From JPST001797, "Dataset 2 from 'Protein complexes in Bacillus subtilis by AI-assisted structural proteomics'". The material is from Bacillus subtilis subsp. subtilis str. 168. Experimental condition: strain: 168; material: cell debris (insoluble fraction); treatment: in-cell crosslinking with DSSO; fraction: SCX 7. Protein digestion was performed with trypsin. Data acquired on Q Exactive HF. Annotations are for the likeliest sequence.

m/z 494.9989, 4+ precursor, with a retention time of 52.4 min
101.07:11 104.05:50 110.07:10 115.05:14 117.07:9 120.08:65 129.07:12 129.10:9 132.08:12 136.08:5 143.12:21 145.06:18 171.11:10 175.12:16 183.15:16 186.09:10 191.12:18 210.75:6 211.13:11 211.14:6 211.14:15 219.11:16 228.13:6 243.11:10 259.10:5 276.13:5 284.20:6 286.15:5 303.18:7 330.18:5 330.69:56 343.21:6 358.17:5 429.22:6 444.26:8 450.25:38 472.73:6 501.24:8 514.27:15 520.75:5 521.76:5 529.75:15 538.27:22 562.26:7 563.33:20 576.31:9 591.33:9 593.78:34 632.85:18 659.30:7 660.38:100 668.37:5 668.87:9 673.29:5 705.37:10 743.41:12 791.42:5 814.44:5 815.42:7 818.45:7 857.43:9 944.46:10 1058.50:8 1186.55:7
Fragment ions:
m/z 175.12: y1 +R
m/z 303.18: y2 +Q
m/z 450.25: y3 +F
m/z 563.33: y4 +L
m/z 660.38: y5 +P
m/z 330.69: y5++
m/z 791.42: y6 +M
m/z 145.06: b2 +SG
m/z 259.10: b4 +GG
m/z 358.17: b5 +V
m/z 514.27: b6 +R
m/z 815.42: b9 +PGF
m/z 944.46: b10 +E
m/z 472.73: b10++
m/z 501.24: b11++ +G
m/z 1058.50: b12 +G
m/z 529.75: b12++
m/z 1186.55: b13 +Q
m/z 593.78: b13++
m/z 659.30: b14++ +M
m/z 286.15: y2-NH3
m/z 520.75: b12-H2O++
m/z 117.07: a2
m/z 330.18: a5
m/z 115.05: GG internal
m/z 183.15: PL-CO internal
m/z 186.09: GQ internal
m/z 211.14: PL internal
m/z 243.11: GGQ internal
m/z 276.13: FQ internal
m/z 101.07: Imm-Q
m/z 104.05: Imm-M
m/z 120.08: Imm-F
Candidate sequences:
  SGGGVRPGFEGGQMPLFQR (0.99)
Precursor mass error: -1.1 ppm | Cleavages seen: 14 of 18 | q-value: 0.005 | Protein: Large ribosomal subunit protein uL15 (rplO, P19946) | Position in protein: 42-60 | Protein's organism: Bacillus subtilis